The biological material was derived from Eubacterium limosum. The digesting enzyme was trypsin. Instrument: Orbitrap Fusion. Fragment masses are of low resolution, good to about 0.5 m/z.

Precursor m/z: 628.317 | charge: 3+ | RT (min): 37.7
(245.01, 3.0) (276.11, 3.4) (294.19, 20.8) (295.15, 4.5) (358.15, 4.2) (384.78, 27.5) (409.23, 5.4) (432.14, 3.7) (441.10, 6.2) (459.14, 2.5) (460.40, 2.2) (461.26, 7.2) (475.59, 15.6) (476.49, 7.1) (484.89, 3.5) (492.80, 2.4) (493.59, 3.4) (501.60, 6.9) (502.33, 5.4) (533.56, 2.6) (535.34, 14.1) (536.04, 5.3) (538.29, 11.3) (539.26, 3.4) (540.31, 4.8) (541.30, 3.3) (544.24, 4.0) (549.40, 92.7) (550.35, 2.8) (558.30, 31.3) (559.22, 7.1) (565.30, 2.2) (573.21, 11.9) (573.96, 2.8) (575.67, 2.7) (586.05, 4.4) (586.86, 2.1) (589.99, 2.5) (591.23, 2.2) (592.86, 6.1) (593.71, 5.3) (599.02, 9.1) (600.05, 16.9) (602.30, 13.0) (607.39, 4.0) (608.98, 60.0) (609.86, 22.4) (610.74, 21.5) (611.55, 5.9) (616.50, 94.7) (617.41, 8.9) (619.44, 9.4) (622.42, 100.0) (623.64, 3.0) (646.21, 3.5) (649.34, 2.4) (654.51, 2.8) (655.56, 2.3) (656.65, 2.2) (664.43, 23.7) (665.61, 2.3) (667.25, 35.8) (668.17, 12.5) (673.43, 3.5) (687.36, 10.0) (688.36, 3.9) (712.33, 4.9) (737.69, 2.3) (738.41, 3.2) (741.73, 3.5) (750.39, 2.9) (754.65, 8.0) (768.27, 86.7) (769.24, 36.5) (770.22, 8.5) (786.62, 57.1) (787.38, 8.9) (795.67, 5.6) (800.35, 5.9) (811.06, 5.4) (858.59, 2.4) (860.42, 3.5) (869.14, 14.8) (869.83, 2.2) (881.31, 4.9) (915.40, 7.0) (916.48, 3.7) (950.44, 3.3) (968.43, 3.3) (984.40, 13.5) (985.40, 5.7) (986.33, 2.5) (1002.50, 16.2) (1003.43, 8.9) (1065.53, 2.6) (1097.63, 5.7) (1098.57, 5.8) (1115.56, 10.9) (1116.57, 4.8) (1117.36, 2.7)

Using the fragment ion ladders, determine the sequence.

The neutral mass calculated from the precursor m/z 628.317 and charge 3+ is 1881.929 Da.

Series: y; read from: C-terminus; start: water plus a proton (19.018):
y2 294.19: +275.17 = maybe C(+57.02) + D, or F + K/Q, or K/Q + M(+15.99); order not shown
y3 409.23: +115.04 = D
y4 538.29: +129.06 = E
y5 667.25: +128.96 = E
y6 768.27: +101.02 = T
y7 881.31: +113.04 = L/I
y8 968.43: +87.12 = S
MH+ minus the last y ion: 914.51 = a stretch that the mass alone does not identify

b series, read from the N-terminus, beginning at a proton (1.007):
b2 245.01: +244.00 = maybe D + E, or F + P, or L/I + M, or M(+15.99) + P; order not shown
b3 358.15: +113.14 = L/I
b4 459.14: +100.99 = T
b6 687.36: +228.22 = maybe D + L/I, or E + V, or M + P, or N + N; order not shown
b7 800.35: +112.99 = L/I
b8 915.40: +115.05 = D
b9 1002.50: +87.10 = S
b10 1115.56: +113.06 = L/I

Together the steps give [244.00]LT[228.22]LDSLTEED[275.17], with each open stretch written as its mass. L is written for L/I.

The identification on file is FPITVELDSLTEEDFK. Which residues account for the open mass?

The gap of 244.00 is FP, calculated 244.121.
The gap of 228.22 is VE, calculated 228.111.
The gap of 275.17 is FK, calculated 275.163.
Whole peptide: calculated 1881.925 Da, measured 1881.929.

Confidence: very high
Peak assignments:
622.42 → precursor-H2O+++
549.40 → b10-H2O++
768.27 → y6
608.98 → b11++
786.62 → b14-H2O++
769.24 → y6 isotope
667.25 → y5
558.30 → b5 or b10++
384.78 → y6++
664.43 → b12-H2O++
294.19 → y2
600.05 → b11-H2O++
1002.50 → b9
869.14 → b15++
668.17 → y5 isotope
538.29 → y4
1115.56 → b10
687.36 → b6
599.02 → y10++
1003.43 → b9 isotope
915.40 → b8
800.35 → b7
409.23 → y3
881.31 → y7
1116.57 → b10 isotope
540.31 → b5-H2O
358.15 → b3
688.36 → b6 isotope
916.48 → b8 isotope
539.26 → y4 isotope
276.11 → y2-H2O
968.43 → y8
245.01 → b2
459.14 → b4